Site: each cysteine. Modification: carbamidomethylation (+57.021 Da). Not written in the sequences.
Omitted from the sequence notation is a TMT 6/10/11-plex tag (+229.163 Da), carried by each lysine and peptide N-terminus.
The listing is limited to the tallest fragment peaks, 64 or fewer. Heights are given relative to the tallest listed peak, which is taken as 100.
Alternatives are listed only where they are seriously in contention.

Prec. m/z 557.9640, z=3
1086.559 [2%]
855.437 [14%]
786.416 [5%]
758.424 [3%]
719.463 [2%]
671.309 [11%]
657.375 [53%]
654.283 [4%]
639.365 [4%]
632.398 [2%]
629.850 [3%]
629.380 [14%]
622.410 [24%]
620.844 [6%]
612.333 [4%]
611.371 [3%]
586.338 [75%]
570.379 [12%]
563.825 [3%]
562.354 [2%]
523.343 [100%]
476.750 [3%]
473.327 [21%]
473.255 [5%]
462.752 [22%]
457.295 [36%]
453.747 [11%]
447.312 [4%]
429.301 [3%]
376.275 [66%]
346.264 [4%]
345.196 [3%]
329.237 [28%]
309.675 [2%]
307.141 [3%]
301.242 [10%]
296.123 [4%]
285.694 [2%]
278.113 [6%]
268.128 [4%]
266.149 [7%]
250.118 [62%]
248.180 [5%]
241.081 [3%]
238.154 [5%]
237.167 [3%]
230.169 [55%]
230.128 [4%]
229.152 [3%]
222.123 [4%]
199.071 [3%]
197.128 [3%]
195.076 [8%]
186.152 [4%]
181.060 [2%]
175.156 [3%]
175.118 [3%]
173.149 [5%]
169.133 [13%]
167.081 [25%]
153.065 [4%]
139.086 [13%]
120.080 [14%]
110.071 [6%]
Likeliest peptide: VQEAES[+79.9663]PVFK - 99%
Error: +0.9 ppm | Cleavages seen: 9 of 9 | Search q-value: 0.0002
Fragment matches: 120.080 is Imm-F | 169.133 is internal-PV-CO | 197.128 is internal-PV | 230.169 is cleaved tag | 301.242 is a1 | 329.237 is b1 | 376.275 is y1 | 429.301 is a2 | 457.295 is b2 | 523.343 is y2 | 586.338 is b3 | 622.410 is y3 | 629.380 is a4 | 639.365 is b4-H2O | 657.375 is b4 | 719.463 is y4 | 758.424 is a5 | 786.416 is b5 | 855.437 is b6-H3PO4

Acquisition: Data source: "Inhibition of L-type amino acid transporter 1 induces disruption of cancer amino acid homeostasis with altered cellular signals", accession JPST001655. Biological source: Homo sapiens. Sample details: material: biliary tract cancer cells; strain: KKU-100; time: 15 min; extract: Fe(III)-IMAC phosphopeptide enrichment. Proteolytic enzyme: trypsin. Data were collected on Q Exactive.